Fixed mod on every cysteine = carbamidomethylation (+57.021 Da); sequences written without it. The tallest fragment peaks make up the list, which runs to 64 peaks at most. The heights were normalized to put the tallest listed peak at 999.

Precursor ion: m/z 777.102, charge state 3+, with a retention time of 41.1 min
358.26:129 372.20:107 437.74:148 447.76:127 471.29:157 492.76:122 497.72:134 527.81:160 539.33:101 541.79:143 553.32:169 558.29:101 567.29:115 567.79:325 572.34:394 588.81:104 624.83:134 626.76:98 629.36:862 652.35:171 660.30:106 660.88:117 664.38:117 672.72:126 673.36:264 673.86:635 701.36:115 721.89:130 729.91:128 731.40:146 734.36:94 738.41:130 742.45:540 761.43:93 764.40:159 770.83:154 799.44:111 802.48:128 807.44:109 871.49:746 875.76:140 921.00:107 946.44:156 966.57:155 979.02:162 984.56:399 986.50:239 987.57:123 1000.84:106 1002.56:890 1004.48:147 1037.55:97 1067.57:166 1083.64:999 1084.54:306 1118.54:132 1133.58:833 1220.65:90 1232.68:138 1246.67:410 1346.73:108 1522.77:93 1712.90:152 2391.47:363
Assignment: KVTFNGLNQMIVIELGTNPLK (confidence 0.99)
Modified residues: none
Theoretical neutral mass: 2328.2875 Da
Intensity explained: 46%
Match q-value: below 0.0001
Order not fixed by the main ion series: K1-N8, N18-K21
Annotation: 437.74: b8^2; 471.29: y4; 492.76: b9-18^2; 558.29: b10-18^2; 567.29: b10^2; 572.34: y5; 629.36: y6; 664.38: y12^2; 673.36: b12^2; 729.91: b13^2; 742.45: y7; 871.49: y8; 921.00: b17-18^2; 966.57: y9-18; 984.56: y9; 1083.64: y10; 1133.58: b10; 1246.67: b11

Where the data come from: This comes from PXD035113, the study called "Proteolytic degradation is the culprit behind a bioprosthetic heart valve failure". organism=Homo sapiens. Cleaved with trypsin. MS/MS acquired on maXis.